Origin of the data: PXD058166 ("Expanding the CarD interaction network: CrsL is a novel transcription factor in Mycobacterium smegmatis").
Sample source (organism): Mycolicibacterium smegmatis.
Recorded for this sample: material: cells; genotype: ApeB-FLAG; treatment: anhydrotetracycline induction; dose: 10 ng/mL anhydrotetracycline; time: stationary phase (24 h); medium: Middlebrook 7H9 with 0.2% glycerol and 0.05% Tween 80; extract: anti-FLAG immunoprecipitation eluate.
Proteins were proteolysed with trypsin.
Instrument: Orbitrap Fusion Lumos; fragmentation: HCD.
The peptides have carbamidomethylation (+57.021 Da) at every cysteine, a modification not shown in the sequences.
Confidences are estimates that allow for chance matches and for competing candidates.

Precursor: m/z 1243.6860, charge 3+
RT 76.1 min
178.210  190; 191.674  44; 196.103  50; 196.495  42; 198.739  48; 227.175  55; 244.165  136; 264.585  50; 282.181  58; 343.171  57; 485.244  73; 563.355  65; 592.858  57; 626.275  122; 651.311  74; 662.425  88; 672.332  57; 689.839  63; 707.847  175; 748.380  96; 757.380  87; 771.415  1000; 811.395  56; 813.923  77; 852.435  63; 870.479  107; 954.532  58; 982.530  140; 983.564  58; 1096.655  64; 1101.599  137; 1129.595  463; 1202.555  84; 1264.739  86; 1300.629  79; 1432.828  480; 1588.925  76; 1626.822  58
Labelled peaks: 771.415 -> y7 | 1432.828 -> y14 | 707.847 -> b15 2+ | 870.479 -> y8 | 748.380 -> b16-H2O 2+ | 757.380 -> b16 2+ | 1264.739 -> y12 | 813.923 -> b17 2+ | 1588.925 -> y16 | 563.355 -> internal-PAPALL | 1096.655 -> y10 | 983.564 -> y9 | 282.181 -> internal-PAL | 672.332 -> b14 2+ | 227.175 -> internal-LL
Peptide: LSFPSAHATSTTAAAVLLAQTTGVPAPALLVPPMALSR
ID confidence: very likely, 90%
Competing matches: -
Modified residues: none
Calculated monoisotopic mass: 3728.0335 Da
Bonds covered: 11 of 37
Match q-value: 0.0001
Residues the ladder does not order: L1-A14, L18-T22, G23-V24, P25-A26, P27-A28, P32-R38